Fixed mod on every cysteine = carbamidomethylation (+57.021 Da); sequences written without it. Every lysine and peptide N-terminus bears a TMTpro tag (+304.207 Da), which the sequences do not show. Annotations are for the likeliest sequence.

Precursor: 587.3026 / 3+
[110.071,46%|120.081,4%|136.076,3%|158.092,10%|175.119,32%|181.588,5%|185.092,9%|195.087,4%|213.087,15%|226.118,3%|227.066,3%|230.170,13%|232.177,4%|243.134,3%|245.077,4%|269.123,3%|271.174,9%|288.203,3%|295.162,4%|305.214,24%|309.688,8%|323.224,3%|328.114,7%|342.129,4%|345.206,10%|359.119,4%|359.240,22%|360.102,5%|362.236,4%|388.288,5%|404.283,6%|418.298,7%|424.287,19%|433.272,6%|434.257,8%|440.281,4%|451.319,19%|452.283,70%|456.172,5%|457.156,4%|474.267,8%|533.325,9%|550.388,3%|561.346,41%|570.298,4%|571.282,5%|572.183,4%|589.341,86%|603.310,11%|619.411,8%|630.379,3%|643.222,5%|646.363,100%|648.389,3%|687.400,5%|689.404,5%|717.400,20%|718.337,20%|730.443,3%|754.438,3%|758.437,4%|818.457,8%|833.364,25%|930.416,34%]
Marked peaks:
| m/z | ion |
|---|---|
| 110.071 | immonium H |
| 120.081 | immonium F |
| 158.092 | y1-NH3 |
| 175.119 | y1 |
| 185.092 | int PD-CO |
| 195.087 | int HG |
| 213.087 | int PD |
| 227.066 | int DE-H2O |
| 245.077 | int DE |
| 271.174 | y2-NH3 |
| 288.203 | y2 |
| 305.214 | tag ion |
| 328.114 | int PDD |
| 359.240 | y3 |
| 360.102 | int DDE |
| 424.287 | a1 |
| 452.283 | b1 |
| 457.156 | int PDDE |
| 474.267 | y4 |
| 561.346 | a2 |
| 570.298 | b8-H2O++ |
| 572.183 | int PDDED |
| 589.341 | b2 |
| 603.310 | y5 |
| 643.222 | int PDDEDA |
| 646.363 | b3 |
| 689.404 | a4 |
| 717.400 | b4 |
| 718.337 | y6 |
| 833.364 | y7 |
| 930.416 | y8 |
Matches:
1) FHGALPDDEDALR, confident, 99%
Mods: only the fixed ones; Calculated mass: 1758.8862 Da; Share of listed intensity explained: 78%; Bonds covered: 12 of 12; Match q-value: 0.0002; Species: Mus musculus; Observed mass: 1758.886 Da; Order not shown by the fragments: none

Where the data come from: The sample derives from Mus musculus. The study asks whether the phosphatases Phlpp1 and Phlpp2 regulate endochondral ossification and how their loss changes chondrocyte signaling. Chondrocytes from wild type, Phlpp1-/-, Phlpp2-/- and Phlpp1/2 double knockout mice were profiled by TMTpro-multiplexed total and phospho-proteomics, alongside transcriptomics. Recorded for this sample: material: chondrocytes; extract: total protein (unenriched); fraction: 07. The peptides result from digestion with trypsin. These spectra were measured on Orbitrap Fusion Lumos.